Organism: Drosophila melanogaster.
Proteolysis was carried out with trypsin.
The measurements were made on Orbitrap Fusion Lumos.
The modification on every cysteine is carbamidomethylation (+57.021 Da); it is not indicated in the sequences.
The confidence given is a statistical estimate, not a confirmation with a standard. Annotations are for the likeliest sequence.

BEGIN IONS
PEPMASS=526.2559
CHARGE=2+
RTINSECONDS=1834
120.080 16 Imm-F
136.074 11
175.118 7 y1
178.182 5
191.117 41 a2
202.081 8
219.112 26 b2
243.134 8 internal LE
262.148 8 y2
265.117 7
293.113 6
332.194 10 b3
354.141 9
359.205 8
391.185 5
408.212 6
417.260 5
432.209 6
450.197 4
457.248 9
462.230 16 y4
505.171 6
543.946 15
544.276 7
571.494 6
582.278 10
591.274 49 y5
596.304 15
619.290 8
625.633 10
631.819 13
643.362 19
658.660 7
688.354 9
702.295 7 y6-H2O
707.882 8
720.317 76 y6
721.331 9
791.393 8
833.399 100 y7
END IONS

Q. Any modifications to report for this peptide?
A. No modifications to list.

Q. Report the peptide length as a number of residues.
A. A total of 9 residues.

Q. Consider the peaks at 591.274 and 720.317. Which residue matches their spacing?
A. A residue mass of 129.043, that of glutamate (E), matches the observed gap of 129.043.

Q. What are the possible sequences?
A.
- AFLEEAESR (99%)

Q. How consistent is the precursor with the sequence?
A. Calculated m/z: 526.2564; error: -0.9 ppm.

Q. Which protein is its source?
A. Retrovirus-related Gag polyprotein from copia-like transposable element 17.6 (gag, P04282), residues 120 to 128; number of other genes with the same peptide: 1.

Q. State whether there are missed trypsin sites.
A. Zero.

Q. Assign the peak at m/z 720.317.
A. You are looking at y6 at m/z 720.317, which corresponds to the last 6 residues (EEAESR), charge 1+.